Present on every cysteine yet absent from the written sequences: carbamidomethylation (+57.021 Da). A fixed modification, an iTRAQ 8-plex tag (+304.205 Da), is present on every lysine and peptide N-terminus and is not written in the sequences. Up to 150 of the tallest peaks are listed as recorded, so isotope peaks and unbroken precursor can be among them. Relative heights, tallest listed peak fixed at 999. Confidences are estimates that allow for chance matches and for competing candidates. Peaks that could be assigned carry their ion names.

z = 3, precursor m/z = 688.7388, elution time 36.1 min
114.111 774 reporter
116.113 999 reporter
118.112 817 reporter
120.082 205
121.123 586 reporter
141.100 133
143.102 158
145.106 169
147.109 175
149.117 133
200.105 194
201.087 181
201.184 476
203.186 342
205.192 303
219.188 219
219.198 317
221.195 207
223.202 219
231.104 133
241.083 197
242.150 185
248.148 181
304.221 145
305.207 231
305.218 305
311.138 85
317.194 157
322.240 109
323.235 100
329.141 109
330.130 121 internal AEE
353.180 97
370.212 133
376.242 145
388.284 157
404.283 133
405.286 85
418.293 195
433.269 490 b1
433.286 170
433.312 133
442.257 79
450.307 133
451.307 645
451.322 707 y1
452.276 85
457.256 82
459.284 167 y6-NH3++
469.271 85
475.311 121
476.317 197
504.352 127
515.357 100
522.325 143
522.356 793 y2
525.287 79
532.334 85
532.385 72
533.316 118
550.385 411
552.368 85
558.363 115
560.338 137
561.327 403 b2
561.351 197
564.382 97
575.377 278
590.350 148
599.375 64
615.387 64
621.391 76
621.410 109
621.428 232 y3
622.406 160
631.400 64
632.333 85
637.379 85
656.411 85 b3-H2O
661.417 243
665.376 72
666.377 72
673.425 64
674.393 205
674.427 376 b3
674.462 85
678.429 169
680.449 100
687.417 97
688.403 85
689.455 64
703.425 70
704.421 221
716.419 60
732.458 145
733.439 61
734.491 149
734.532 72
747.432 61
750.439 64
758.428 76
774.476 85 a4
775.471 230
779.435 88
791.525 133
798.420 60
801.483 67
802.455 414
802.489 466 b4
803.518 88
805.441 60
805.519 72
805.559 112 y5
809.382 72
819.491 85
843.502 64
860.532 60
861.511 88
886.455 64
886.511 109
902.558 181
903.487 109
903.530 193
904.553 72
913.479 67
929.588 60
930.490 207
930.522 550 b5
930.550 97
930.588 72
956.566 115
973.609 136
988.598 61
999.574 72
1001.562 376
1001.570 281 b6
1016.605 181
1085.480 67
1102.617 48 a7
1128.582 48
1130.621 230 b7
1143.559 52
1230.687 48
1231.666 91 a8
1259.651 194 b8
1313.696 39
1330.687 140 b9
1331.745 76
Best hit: QQLQQAEEALVAK
Match probability: 0.90
Modified residues: only the fixed ones
Calculated mass: 2063.1836 Da
Precursor error: +5.3 ppm
Share of listed intensity explained: 34%
Cleavages seen: 12 of 12
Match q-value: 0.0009
Measured neutral mass: 2063.195 Da

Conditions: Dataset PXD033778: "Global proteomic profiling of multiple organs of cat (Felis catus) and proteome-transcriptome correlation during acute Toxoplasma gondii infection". The sample was sourced from Felis catus. The sample: time: 7 days post-infection. Digestion of the proteins employed trypsin. The mass spectrometer used for acquisition was TripleTOF 5600.